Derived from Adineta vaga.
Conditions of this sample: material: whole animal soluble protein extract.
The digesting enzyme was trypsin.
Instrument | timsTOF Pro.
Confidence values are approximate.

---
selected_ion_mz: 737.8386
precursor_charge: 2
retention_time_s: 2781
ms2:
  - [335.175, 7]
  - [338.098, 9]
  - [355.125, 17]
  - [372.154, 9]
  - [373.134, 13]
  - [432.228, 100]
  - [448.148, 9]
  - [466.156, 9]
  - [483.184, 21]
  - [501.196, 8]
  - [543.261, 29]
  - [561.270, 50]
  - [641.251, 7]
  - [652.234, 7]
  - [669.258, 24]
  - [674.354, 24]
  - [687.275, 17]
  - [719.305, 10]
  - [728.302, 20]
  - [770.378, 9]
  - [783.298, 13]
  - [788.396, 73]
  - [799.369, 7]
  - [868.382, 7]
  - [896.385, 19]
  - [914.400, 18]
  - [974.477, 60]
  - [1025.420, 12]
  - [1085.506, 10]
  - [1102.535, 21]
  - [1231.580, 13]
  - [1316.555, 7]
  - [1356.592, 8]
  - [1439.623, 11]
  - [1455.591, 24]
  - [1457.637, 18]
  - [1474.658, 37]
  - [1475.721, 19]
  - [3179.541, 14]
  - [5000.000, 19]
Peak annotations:
- 335.175: y3
- 432.228: y4
- 561.270: y5
- 674.354: y6
- 788.396: y7
- 974.477: y8
- 1102.535: y9
- 1231.580: y10
- 373.134: b3
- 501.196: b4
- 687.275: b5
- 914.400: b7
- 543.261: y5-H2O
- 1085.506: y9-NH3
- 355.125: b3-H2O
- 483.184: b4-H2O
- 669.258: b5-H2O
- 896.385: b7-H2O
- 1474.658: parent
- 372.154: internal NEQ
Top candidate: ENEQWNIEPMGK (confidence 0.99)
Chemical formula: C63H95N17O22S
Share of listed intensity explained: 71%
Backbone bonds with an ion: 8 of 11
Source protein: Aspartyl aminopeptidase (EDS130_LOCUS5448, A0A813T6C8)
Residues: 46-57
Neutral mass: 1473.663 Da